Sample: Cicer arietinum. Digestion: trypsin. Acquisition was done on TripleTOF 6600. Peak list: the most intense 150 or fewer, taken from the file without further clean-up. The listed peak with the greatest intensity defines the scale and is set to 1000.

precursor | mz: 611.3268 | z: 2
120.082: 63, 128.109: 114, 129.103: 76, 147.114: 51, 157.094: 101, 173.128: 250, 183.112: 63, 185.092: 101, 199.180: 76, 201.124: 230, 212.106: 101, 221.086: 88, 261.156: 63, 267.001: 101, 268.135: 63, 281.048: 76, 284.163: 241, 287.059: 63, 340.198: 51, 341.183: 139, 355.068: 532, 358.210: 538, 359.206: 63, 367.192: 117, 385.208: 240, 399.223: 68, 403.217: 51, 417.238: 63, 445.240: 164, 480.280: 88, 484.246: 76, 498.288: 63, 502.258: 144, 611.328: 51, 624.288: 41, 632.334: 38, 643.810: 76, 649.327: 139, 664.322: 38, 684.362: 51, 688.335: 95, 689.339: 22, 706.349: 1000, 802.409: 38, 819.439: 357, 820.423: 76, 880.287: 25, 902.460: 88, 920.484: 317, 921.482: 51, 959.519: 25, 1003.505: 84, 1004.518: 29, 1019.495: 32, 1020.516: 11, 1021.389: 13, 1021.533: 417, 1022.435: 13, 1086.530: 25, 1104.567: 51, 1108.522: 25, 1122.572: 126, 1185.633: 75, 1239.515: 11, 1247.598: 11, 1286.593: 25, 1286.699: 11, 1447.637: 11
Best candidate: VTTTIGFGSPNK, near certain, 99%
Mods: none | Chemical formula: C54H88N14O18 | Mass error: -0.9 ppm | Backbone bonds with an ion: 11 of 11 | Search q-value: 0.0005 | Taxon: Cicer arietinum
Annotation: 120.082 imm F, 129.103 y1-H2O, 147.114 y1, 173.128 a2, 183.112 b2-H2O, 185.092 internal-SP, 201.124 b2, 261.156 y2, 284.163 b3-H2O, 340.198 y3-H2O, 341.183 y3-NH3, 358.210 y3, 385.208 b4-H2O, 403.217 b4, 445.240 y4, 484.246 y5-H2O, 498.288 b5-H2O, 502.258 y5, 611.328 precursor++, 649.327 y6, 688.335 y7-H2O, 689.339 y7-H2O isotope, 706.349 y7, 802.409 y8-NH3, 819.439 y8, 902.460 y9-H2O, 920.484 y9, 921.482 y9 isotope, 1003.505 y10-H2O, 1021.533 y10, 1104.567 y11-H2O, 1122.572 y11